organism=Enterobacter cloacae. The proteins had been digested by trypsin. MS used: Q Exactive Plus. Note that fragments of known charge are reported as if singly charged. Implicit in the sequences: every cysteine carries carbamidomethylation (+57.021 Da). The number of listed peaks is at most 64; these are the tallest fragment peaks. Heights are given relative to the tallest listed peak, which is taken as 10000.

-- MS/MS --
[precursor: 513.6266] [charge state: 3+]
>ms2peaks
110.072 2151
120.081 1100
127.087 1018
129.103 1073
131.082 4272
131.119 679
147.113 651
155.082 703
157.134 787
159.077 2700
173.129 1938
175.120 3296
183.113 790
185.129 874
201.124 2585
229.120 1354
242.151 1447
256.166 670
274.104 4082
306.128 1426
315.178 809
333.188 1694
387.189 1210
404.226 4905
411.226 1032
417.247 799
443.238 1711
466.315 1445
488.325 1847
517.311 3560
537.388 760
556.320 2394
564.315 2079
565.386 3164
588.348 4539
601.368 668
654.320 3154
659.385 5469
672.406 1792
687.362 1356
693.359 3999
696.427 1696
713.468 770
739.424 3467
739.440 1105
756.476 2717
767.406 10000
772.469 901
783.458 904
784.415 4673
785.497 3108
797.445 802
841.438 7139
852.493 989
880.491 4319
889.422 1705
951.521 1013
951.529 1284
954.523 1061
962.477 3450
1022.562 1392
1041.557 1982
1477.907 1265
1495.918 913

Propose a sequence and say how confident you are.
VRDEPGLLAALAASR
Match confidence: 99%
Other possibilities: none

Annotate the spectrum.
b7 767.406, y7 659.385, y4 404.226, y6 588.348, b8 880.491, y5 517.311, y1 175.120, b6 654.320, y3 333.188, b10 1022.562, b9 951.529, a8 852.493, y8 772.469, y3-H2O 315.178, int. LAA 256.166

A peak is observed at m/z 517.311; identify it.
m/z: 517.311 | Ion: y5 | Description: the last 5 residues (LAASR), charge 1+